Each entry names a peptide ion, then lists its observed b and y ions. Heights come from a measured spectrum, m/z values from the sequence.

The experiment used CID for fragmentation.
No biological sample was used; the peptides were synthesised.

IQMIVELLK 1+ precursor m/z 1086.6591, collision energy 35
[
1) 373.190 ... 24 = b3
2) 373.281 ... 24 = y3
3) 486.274 ... 16 = b4
4) 502.324 ... 29 = y4
5) 585.343 ... 9 = b5
6) 601.392 ... 37 = y5
7) 714.385 ... 84 = b6
8) 714.476 ... 84 = y6
9) 827.470 ... 100 = b7
10) 845.516 ... 22 = y7
11) 940.554 ... 30 = b8
12) 973.575 ... 3 = y8
]

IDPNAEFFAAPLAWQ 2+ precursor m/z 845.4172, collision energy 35
[
1) 326.171 ... 2 = b3
2) 333.156 ... 9 = y2
3) 404.193 ... 4 = y3
4) 440.214 ... 5 = b4
5) 511.251 ... 9 = b5
6) 517.277 ... 1 = y4
7) 614.330 ... 99 = y5
8) 640.294 ... 29 = b6
9) 685.367 ... 100 = y6
10) 756.404 ... 34 = y7
11) 787.362 ... 52 = b7
12) 903.472 ... 29 = y8
13) 934.430 ... 23 = b8
14) 1005.468 ... 57 = b9
15) 1050.541 ... 17 = y9
16) 1076.505 ... 50 = b10
17) 1173.557 ... 1 = b11
18) 1179.583 ... 4 = y10
19) 1250.620 ... 1 = y11
20) 1286.642 ... 6 = b12
21) 1357.679 ... 2 = b13
22) 1461.716 ... 1 = y13
23) 1543.758 ... 1 = b14
]

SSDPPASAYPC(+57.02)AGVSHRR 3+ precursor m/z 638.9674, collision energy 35
[
1) 278.159 ... 1 = y4^2+
2) 290.098 ... 6 = b3
3) 331.220 ... 1 = y2
4) 356.204 ... 1 = y6^2+
5) 387.151 ... 7 = b4
6) 391.723 ... 1 = y7^2+
7) 468.279 ... 2 = y3
8) 471.738 ... 1 = y8^2+
9) 484.204 ... 2 = b5
10) 520.264 ... 7 = y9^2+
11) 555.241 ... 9 = b6
12) 555.311 ... 9 = y4
13) 601.796 ... 10 = y10^2+
14) 637.315 ... 1 = y11^2+
15) 654.379 ... 1 = y5
16) 680.831 ... 24 = y12^2+
17) 711.401 ... 1 = y6
18) 713.310 ... 4 = b8
19) 716.349 ... 7 = y13^2+
20) 764.875 ... 71 = y14^2+
21) 782.438 ... 1 = y7
22) 813.402 ... 100 = y15^2+
23) 870.892 ... 58 = b17^2+
24) 870.915 ... 58 = y16^2+
25) 876.373 ... 3 = b9
26) 914.431 ... 1 = y17^2+
27) 942.469 ... 1 = y8
28) 973.426 ... 1 = b10
29) 1039.521 ... 1 = y9
30) 1133.457 ... 1 = b11
31) 1360.584 ... 1 = b14
32) 1360.654 ... 1 = y12
]

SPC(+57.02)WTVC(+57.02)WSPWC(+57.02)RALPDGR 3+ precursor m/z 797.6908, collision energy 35
[
1) 232.140 ... 8 = y2
2) 279.156 ... 1 = y5^2+
3) 345.123 ... 6 = b3
4) 347.167 ... 4 = y3
5) 444.220 ... 9 = y4
6) 531.202 ... 7 = b4
7) 557.304 ... 3 = y5
8) 565.780 ... 4 = y9^2+
9) 614.306 ... 46 = y10^2+
10) 628.341 ... 3 = y6
11) 632.250 ... 9 = b5
12) 657.822 ... 30 = y11^2+
13) 731.318 ... 8 = b6
14) 750.862 ... 30 = y12^2+
15) 784.442 ... 6 = y7
16) 830.877 ... 66 = y13^2+
17) 880.411 ... 52 = y14^2+
18) 882.366 ... 6 = b13^2+
19) 891.349 ... 5 = b7
20) 917.884 ... 4 = b14^2+
21) 930.935 ... 100 = y15^2+
22) 944.473 ... 2 = y8
23) 974.426 ... 14 = b15^2+
24) 1022.953 ... 2 = b16^2+
25) 1023.975 ... 31 = y16^2+
26) 1077.428 ... 6 = b8
27) 1130.552 ... 3 = y9
28) 1152.517 ... 1 = y18^2+
29) 1164.460 ... 4 = b9
30) 1227.605 ... 1 = y10
31) 1261.513 ... 2 = b10
32) 1447.592 ... 3 = b11
33) 1500.716 ... 1 = y12
]

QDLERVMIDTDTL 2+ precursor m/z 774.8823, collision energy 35
[
1) 233.150 ... 6 = y2
2) 244.093 ... 1 = b2
3) 348.177 ... 4 = y3
4) 357.177 ... 2 = b3
5) 371.198 ... 3 = b6^2+
6) 436.718 ... 1 = b7^2+
7) 449.224 ... 7 = y4
8) 486.219 ... 5 = b4
9) 493.260 ... 2 = b8^2+
10) 532.276 ... 2 = y9^2+
11) 550.774 ... 3 = b9^2+
12) 564.251 ... 31 = y5
13) 601.298 ... 11 = b10^2+
14) 642.321 ... 13 = b5
15) 653.340 ... 6 = y11^2+
16) 658.811 ... 25 = b11^2+
17) 677.335 ... 34 = y6
18) 709.335 ... 61 = b12^2+
19) 741.389 ... 18 = b6
20) 808.376 ... 13 = y7
21) 872.429 ... 40 = b7
22) 907.444 ... 5 = y8
23) 985.514 ... 100 = b8
24) 1063.545 ... 7 = y9
25) 1100.541 ... 28 = b9
26) 1192.588 ... 5 = y10
27) 1201.588 ... 14 = b10
28) 1305.672 ... 6 = y11
29) 1316.615 ... 13 = b11
30) 1417.663 ... 1 = b12
31) 1420.699 ... 1 = y12
]

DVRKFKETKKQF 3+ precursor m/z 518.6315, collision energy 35
[
1) 166.086 ... 12 = y1
2) 186.106 ... 2 = b3^2+
3) 211.624 ... 1 = y3^2+
4) 215.103 ... 3 = b2
5) 250.153 ... 1 = b4^2+
6) 294.145 ... 10 = y2
7) 323.687 ... 3 = b5^2+
8) 326.195 ... 13 = y5^2+
9) 371.204 ... 8 = b3
10) 387.735 ... 100 = b6^2+
11) 390.716 ... 7 = y6^2+
12) 422.240 ... 18 = y3
13) 452.256 ... 74 = b7^2+
14) 454.764 ... 13 = y7^2+
15) 499.299 ... 20 = b4
16) 502.780 ... 8 = b8^2+
17) 528.298 ... 11 = y8^2+
18) 550.335 ... 12 = y4
19) 566.827 ... 44 = b9^2+
20) 592.345 ... 7 = y9^2+
21) 630.875 ... 74 = b10^2+
22) 646.367 ... 30 = b5
23) 651.382 ... 42 = y5
24) 670.396 ... 10 = y10^2+
25) 694.904 ... 28 = b11^2+
26) 774.462 ... 17 = b6
27) 780.425 ... 34 = y6
28) 903.505 ... 10 = b7
29) 908.520 ... 4 = y7
30) 1004.552 ... 2 = b8
31) 1055.588 ... 1 = y8
32) 1132.647 ... 4 = b9
33) 1260.742 ... 1 = b10
]

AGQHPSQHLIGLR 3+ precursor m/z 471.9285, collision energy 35
[
1) 175.119 ... 3 = y1
2) 246.122 ... 1 = b5^2+
3) 257.124 ... 2 = b3
4) 286.200 ... 1 = y5^2+
5) 288.203 ... 1 = y2
6) 345.224 ... 22 = y3
7) 353.667 ... 1 = b7^2+
8) 354.729 ... 14 = y6^2+
9) 394.183 ... 20 = b4
10) 418.759 ... 1 = y7^2+
11) 422.196 ... 56 = b8^2+
12) 458.309 ... 72 = y4
13) 462.275 ... 8 = y8^2+
14) 478.738 ... 16 = b9^2+
15) 491.236 ... 1 = b5
16) 510.801 ... 100 = y9^2+
17) 535.281 ... 12 = b10^2+
18) 563.791 ... 4 = b11^2+
19) 571.393 ... 36 = y5
20) 578.268 ... 1 = b6
21) 579.331 ... 37 = y10^2+
22) 620.333 ... 2 = b12^2+
23) 643.360 ... 1 = y11^2+
24) 671.871 ... 2 = y12^2+
25) 706.327 ... 10 = b7
26) 708.452 ... 6 = y6
27) 836.510 ... 1 = y7
28) 843.386 ... 7 = b8
29) 923.542 ... 3 = y8
30) 956.470 ... 1 = b9
31) 1020.595 ... 1 = y9
]

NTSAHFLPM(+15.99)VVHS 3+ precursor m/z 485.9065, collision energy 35
[
1) 216.098 ... 9 = b2
2) 221.126 ... 1 = y4^2+
3) 243.109 ... 2 = y2
4) 256.117 ... 1 = b5^2+
5) 294.644 ... 1 = y5^2+
6) 303.130 ... 1 = b3
7) 329.651 ... 1 = b6^2+
8) 342.177 ... 2 = y3
9) 343.171 ... 74 = y6^2+
10) 374.167 ... 1 = b4
11) 386.193 ... 11 = b7^2+
12) 399.713 ... 4 = y7^2+
13) 434.719 ... 2 = b8^2+
14) 441.246 ... 4 = y4
15) 508.237 ... 2 = b9^2+
16) 511.226 ... 1 = b5
17) 541.776 ... 2 = y9^2+
18) 557.771 ... 1 = b10^2+
19) 577.295 ... 7 = y10^2+
20) 588.281 ... 3 = y5
21) 607.305 ... 1 = b11^2+
22) 620.811 ... 100 = y11^2+
23) 658.294 ... 2 = b6
24) 671.335 ... 10 = y12^2+
25) 685.334 ... 56 = y6
26) 771.378 ... 14 = b7
27) 798.418 ... 2 = y7
28) 868.431 ... 1 = b8
29) 945.486 ... 1 = y8
30) 1015.467 ... 1 = b9
31) 1082.545 ... 1 = y9
32) 1114.535 ... 1 = b10
]

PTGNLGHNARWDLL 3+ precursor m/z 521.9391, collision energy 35
[
1) 199.108 ... 6 = b2
2) 245.186 ... 7 = y2
3) 256.129 ... 1 = b3
4) 339.172 ... 11 = b7^2+
5) 351.700 ... 1 = y5^2+
6) 360.213 ... 1 = y3
7) 387.219 ... 2 = y6^2+
8) 396.193 ... 9 = b8^2+
9) 431.712 ... 1 = b9^2+
10) 444.240 ... 4 = y7^2+
11) 483.256 ... 2 = b5
12) 509.762 ... 13 = b10^2+
13) 512.770 ... 15 = y8^2+
14) 540.278 ... 2 = b6
15) 541.281 ... 4 = y9^2+
16) 546.292 ... 1 = y4
17) 597.823 ... 3 = y10^2+
18) 602.802 ... 6 = b11^2+
19) 654.844 ... 6 = y11^2+
20) 660.316 ... 60 = b12^2+
21) 677.337 ... 3 = b7
22) 683.355 ... 90 = y12^2+
23) 702.393 ... 9 = y5
24) 716.858 ... 100 = b13^2+
25) 733.879 ... 86 = y13^2+
26) 773.430 ... 10 = y6
27) 791.379 ... 1 = b8
28) 862.417 ... 1 = b9
29) 887.473 ... 15 = y7
30) 1018.518 ... 1 = b10
31) 1024.532 ... 1 = y8
32) 1081.554 ... 2 = y9
33) 1194.638 ... 1 = y10
]

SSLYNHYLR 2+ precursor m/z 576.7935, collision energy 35
[
1) 175.071 ... 8 = b2
2) 175.119 ... 8 = y1
3) 288.155 ... 22 = b3
4) 288.203 ... 22 = y2
5) 294.666 ... 4 = y4^2+
6) 351.664 ... 7 = b6^2+
7) 351.688 ... 7 = y5^2+
8) 433.196 ... 43 = b7^2+
9) 433.219 ... 43 = y6^2+
10) 451.219 ... 45 = b4
11) 451.266 ... 45 = y3
12) 489.738 ... 90 = b8^2+
13) 489.761 ... 90 = y7^2+
14) 533.277 ... 30 = y8^2+
15) 565.262 ... 3 = b5
16) 588.325 ... 48 = y4
17) 702.321 ... 100 = b6
18) 702.368 ... 100 = y5
19) 865.384 ... 86 = b7
20) 865.432 ... 86 = y6
21) 978.468 ... 27 = b8
22) 978.516 ... 27 = y7
23) 1065.548 ... 1 = y8
]